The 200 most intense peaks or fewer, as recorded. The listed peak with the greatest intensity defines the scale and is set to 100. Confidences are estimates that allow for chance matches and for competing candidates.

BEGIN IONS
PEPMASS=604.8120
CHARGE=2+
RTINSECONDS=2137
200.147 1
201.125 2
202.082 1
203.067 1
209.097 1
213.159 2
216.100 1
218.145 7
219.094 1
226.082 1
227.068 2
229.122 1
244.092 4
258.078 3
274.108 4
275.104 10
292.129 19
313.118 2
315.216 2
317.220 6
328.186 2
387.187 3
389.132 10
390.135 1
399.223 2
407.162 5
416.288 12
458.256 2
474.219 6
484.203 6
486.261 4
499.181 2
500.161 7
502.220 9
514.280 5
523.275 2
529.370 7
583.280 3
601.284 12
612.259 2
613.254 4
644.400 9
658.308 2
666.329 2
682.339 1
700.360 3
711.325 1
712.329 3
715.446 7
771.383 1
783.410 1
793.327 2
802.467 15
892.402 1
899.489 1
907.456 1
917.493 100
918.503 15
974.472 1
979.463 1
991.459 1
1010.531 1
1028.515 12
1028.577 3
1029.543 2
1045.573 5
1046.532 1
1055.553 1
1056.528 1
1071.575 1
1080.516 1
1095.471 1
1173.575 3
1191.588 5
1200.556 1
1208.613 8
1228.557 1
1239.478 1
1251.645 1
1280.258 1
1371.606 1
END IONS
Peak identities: 317.220 [y3], 416.288 [y4], 529.370 [y5], 644.400 [y6], 715.446 [y7], 802.467 [y8], 917.493 [y9], 1045.573 [y10], 523.275 [y10(2+)], 292.129 [b2], 407.162 [b3], 793.327 [b7], 892.402 [b8], 991.459 [b9], 201.125 [y2-NH3], 899.489 [y9-H2O], 1028.515 [y10-NH3], 514.280 [y10-H2O(2+)], 275.104 [b2-NH3], 1208.613 [parent], 203.067 [int DS], 213.159 [int IV], 216.100 [int QD-CO], 244.092 [int QD], 328.186 [int DIV], 387.187 [int SADI], 389.132 [int DSAD], 399.223 [int ADIV], 390.135 [int DSAD M+1], 918.503 [y9 M+1]
Interpretation: YQDSADIVVAK - 99%
PTMs: none
Theoretical neutral mass: 1207.6085 Da
Bond coverage: 9 of 10

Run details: The sample derives from Oncorhynchus mykiss. Sample conditions: material: posterior intestinal mucosa; treatment: Yersinia ruckeri biotype 1 (CSF007-82) bath exposure; time: 3 days post exposure; extract: FASP tryptic digest. Enzyme: trypsin. Note that the instrument was TripleTOF 5600.